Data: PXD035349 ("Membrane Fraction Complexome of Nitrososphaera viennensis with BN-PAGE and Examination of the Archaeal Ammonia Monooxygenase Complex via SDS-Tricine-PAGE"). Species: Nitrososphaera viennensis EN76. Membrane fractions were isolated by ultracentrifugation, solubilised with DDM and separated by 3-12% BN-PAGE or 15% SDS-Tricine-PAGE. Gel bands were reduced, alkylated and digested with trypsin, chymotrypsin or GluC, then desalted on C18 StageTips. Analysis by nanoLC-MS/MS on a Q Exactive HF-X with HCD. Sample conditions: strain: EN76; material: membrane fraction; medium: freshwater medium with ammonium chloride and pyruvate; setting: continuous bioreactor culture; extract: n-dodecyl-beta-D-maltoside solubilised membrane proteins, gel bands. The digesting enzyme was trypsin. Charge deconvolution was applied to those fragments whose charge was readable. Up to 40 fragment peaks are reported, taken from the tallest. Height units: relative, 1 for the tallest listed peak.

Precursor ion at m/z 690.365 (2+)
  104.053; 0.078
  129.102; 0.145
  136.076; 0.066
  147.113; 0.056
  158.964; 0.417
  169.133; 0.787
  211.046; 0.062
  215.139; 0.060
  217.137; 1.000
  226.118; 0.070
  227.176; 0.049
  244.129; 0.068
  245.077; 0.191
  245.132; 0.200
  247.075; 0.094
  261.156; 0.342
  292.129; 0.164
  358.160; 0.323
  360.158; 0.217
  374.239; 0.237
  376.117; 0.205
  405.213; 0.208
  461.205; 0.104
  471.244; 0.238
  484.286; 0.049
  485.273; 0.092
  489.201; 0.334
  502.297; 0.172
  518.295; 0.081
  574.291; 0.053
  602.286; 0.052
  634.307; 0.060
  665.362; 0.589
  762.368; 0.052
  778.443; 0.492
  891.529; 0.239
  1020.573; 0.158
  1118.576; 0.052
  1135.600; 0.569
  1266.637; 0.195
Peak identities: {"147.113": "y1", "261.156": "y2", "374.239": "y3", "502.297": "y4", "665.362": "y5", "778.443": "y6", "891.529": "y7", "1020.573": "y8", "1135.600": "y9", "1266.637": "y10", "245.132": "b2", "360.158": "b3", "489.201": "b4", "602.286": "b5", "129.102": "y1-H2O", "244.129": "y2-NH3", "484.286": "y4-H2O", "485.273": "y4-NH3", "1118.576": "y9-NH3", "217.137": "a2", "461.205": "a4", "574.291": "a5", "227.176": "internal II", "245.077": "internal DE", "247.075": "internal MD", "292.129": "internal YQ", "358.160": "internal DEI", "376.117": "internal MDE", "405.213": "internal IYQ", "471.244": "internal DEII", "518.295": "internal IIYQ", "104.053": "imm. M", "136.076": "imm. Y"}
Candidate: IMDEIIYQINK
Probability correct: 99%
Other candidates: none
Calculated monoisotopic mass: 1378.7166 Da | Share of listed intensity explained: 83% | Backbone bonds with an ion: 10 of 10 | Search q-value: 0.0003 | Species: Nitrososphaera viennensis | Stretches of unproven order: none